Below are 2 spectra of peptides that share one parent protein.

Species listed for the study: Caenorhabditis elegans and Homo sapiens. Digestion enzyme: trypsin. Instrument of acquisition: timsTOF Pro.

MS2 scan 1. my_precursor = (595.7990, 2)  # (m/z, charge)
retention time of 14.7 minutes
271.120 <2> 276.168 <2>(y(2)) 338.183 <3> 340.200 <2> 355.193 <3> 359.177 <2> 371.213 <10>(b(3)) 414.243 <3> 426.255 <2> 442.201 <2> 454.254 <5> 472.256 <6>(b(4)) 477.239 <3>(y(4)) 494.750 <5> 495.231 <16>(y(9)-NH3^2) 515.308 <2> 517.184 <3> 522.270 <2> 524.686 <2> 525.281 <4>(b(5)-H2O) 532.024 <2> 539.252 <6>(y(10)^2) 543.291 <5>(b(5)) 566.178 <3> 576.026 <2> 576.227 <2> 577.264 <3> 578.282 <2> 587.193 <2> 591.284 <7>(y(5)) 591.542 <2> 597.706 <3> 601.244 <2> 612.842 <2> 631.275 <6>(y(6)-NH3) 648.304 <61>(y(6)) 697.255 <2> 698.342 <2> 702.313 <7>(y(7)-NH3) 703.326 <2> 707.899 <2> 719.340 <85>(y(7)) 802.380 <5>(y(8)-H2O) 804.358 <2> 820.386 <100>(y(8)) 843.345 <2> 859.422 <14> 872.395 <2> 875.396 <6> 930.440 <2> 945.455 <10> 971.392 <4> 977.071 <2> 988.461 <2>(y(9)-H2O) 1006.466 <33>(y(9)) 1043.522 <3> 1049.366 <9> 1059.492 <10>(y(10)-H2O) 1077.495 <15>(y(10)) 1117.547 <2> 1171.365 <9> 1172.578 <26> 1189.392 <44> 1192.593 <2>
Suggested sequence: LAWTAGNSNTR (99%)

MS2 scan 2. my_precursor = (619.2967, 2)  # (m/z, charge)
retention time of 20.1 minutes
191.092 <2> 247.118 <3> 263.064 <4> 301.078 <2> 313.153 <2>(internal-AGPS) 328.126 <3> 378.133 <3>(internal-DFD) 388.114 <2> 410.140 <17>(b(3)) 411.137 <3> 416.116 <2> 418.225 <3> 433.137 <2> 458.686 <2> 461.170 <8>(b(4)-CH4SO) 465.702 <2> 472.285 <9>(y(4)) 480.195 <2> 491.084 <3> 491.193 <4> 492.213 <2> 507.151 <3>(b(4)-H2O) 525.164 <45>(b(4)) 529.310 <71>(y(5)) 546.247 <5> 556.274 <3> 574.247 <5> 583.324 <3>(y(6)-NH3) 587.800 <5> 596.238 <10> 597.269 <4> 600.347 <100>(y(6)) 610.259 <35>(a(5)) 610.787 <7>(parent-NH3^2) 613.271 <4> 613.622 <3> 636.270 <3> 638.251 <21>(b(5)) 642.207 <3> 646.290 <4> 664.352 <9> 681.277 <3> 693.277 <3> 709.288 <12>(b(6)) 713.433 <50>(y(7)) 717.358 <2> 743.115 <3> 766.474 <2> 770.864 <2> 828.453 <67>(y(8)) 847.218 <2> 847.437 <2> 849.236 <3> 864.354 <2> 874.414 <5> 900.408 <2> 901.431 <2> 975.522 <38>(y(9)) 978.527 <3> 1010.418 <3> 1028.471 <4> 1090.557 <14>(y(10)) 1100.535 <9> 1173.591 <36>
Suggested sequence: M[Oxidation]DFDIAGPSIR (99%)

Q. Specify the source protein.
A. Non-selective voltage-gated ion channel VDAC1 (VDAC1, P21796, Homo sapiens).

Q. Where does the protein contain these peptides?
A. MDFDIAGPSIR (129-139), LAWTAGNSNTR (208-218).

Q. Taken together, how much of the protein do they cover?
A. Coverage = 22/283 residues = 8%.